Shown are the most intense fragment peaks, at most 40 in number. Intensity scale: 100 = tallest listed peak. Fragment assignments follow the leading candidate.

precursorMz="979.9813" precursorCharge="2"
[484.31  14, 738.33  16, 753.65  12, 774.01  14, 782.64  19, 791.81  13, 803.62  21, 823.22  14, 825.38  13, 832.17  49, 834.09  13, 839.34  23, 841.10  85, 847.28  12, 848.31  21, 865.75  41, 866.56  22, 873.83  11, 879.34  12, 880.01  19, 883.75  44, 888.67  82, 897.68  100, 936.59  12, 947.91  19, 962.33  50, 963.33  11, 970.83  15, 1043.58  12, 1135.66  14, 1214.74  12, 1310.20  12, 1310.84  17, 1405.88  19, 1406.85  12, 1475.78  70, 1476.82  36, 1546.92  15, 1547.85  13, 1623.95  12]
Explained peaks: y13 (1475.78) | y14 +A (1546.92) | y14^2+ (774.01) | b5 (484.31) | b8 +PDG (753.65) | b13 (1405.88) | b15 +SM (1623.95) | b16^2+ +G (841.10) | b17^2+ +I (897.68) | b13 isotope (1406.85) | y13 isotope (1476.82) | y14 isotope (1547.85)
ID: IVTVAPDGVDKYM[Oxidation]SMGIF - 60%; or IVTVAPDGVDKYMSM[Oxidation]GIF - 40%
Source protein: Cysteine synthase (cysK, Q186F0)

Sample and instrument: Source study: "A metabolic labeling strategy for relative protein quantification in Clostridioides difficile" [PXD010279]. The sample under study is from Clostridioides difficile 630. The sample: strain: 630Δerm; material: cells; extract: cytosolic protein fraction; medium: brain heart infusion (BHI) complex medium; time: late exponential phase; internal standard: 15N-labelled cells grown on 15N-CDCM. enzyme=trypsin. MS2 spectra: CID, acquired on LTQ Orbitrap Velos. Fragment tolerance: 0.5 m/z.